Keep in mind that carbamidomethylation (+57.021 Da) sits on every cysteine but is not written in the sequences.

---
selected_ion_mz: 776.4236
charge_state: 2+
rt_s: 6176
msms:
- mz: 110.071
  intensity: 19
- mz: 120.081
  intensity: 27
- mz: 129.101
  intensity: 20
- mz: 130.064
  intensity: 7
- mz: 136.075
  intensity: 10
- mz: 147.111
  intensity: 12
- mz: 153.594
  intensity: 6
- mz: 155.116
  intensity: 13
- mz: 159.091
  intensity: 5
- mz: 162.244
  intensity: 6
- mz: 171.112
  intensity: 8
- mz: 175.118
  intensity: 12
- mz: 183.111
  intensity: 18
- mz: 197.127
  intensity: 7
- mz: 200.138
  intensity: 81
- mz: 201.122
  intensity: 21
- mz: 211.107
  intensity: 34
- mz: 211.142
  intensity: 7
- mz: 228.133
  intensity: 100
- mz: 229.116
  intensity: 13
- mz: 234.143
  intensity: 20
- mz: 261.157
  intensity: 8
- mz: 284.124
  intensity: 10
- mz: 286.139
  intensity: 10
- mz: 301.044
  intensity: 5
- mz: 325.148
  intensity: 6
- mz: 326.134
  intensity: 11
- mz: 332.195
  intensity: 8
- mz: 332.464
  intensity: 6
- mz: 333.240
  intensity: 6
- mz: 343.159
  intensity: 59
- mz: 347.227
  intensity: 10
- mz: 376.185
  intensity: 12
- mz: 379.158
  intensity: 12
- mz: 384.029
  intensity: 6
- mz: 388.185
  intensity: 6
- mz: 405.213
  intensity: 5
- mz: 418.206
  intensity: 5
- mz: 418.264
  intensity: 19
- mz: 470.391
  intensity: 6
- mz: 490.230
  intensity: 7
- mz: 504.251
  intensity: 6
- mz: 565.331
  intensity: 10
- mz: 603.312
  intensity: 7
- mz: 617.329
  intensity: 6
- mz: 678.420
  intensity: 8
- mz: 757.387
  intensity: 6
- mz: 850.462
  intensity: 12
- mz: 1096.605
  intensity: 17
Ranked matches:
- NLDIFVGDIFALSK, high
Elemental formula: C73H114N16O21
Calculated mass: 1550.8344 Da
Precursor error: -1.2 ppm
Matched intensity: 74%
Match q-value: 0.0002
Protein match: Thiopurine S-methyltransferase (tpm, A0A0K2GB89)
Fragment ions: 228.133 b2, 200.138 a2, 343.159 b3, 211.107 b2-NH3, 120.081 imm(F), 201.122 internal LS, 129.101 y1-H2O, 234.143 y2, 418.264 y4, 183.111 internal LS-H2O, 1096.605 y10, 229.116 internal LD, 147.111 y1, 850.462 y8, 376.185 internal DIF, 326.134 b3-NH3, 347.227 y3, 565.331 y5, 286.139 internal GDI, 678.420 y6, 332.195 internal IFA, 261.157 internal IF, 603.312 b5, 325.148 b3-H2O

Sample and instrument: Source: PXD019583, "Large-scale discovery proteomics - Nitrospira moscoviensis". Species sampled: Nitrospira moscoviensis. Recorded for this sample: run type: fraction series; strain: M-1; genome: NZ_CP011801.1; material: cells; medium: NOB mineral salts medium with nitrite; setting: membrane bioreactor, steady state; extract: soluble protein fraction, high pH reversed-phase fractionated; fraction: high pH fraction 7. Enzymatic digestion was performed using trypsin. Measurements were performed with Q Exactive as the instrument.